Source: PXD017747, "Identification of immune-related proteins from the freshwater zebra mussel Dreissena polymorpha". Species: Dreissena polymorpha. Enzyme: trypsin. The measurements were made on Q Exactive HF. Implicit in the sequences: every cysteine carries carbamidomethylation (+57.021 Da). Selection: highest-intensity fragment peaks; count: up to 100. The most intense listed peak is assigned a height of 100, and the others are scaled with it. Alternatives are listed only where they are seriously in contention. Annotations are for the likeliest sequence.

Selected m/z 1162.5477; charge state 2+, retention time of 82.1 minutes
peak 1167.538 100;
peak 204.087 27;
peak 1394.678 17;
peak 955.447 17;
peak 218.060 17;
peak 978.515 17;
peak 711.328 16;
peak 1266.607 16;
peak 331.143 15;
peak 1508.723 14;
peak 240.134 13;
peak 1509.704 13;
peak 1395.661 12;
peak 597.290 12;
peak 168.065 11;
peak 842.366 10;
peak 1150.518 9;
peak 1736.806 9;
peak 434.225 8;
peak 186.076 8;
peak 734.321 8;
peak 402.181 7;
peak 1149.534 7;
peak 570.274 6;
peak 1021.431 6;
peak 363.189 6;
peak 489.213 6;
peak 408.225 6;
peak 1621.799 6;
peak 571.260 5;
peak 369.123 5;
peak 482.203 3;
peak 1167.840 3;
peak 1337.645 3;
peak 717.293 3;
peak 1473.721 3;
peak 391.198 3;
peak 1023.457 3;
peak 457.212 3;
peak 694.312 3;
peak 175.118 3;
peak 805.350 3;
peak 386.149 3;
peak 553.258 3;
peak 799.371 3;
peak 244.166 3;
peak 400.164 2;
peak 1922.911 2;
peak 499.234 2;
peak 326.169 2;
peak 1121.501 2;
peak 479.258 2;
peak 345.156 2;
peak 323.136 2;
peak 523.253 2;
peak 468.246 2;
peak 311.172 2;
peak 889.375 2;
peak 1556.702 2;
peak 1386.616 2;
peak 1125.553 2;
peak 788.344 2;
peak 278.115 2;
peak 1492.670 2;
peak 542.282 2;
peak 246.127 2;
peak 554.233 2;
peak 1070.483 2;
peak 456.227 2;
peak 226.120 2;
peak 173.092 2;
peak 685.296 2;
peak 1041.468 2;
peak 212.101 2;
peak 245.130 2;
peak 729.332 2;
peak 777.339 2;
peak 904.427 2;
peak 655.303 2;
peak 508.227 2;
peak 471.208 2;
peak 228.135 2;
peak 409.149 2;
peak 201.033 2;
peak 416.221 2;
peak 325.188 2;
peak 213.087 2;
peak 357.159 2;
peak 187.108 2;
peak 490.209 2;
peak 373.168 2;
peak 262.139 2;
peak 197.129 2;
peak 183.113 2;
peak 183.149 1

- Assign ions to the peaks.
  173.092 int. AT; 187.108 int. SV; 197.129 int. VP; 213.087 int. PD; 218.060 b2; 228.135 int. LN; 245.130 int. LM; 262.139 y2; 278.115 int. NY; 325.188 int. GAVP; 326.169 int. PDL; 331.143 b3; 345.156 int. CLA; 363.189 y3; 402.181 b4; 416.221 y4-H2O; 434.225 y4; 457.212 int. PDLM; 471.208 b5-H2O; 489.213 b5; 570.274 b6-H2O; 597.290 y5; 685.296 b7-H2O; 694.312 y6-NH3; 711.328 y6; 734.321 int. PDLMNY; 842.366 y7; 955.447 y8; 1041.468 b11-NH3; 1070.483 y9; 1149.534 y10-H2O; 1150.518 y10-NH3; 1167.538 y10; 1266.607 y11; 1337.645 y12; 1394.678 y13; 1508.723 y14; 1621.799 y15; 1736.806 y16; 1922.911 y18

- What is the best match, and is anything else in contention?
  GCLASVDLNGAVPDLMNYATDK (99%)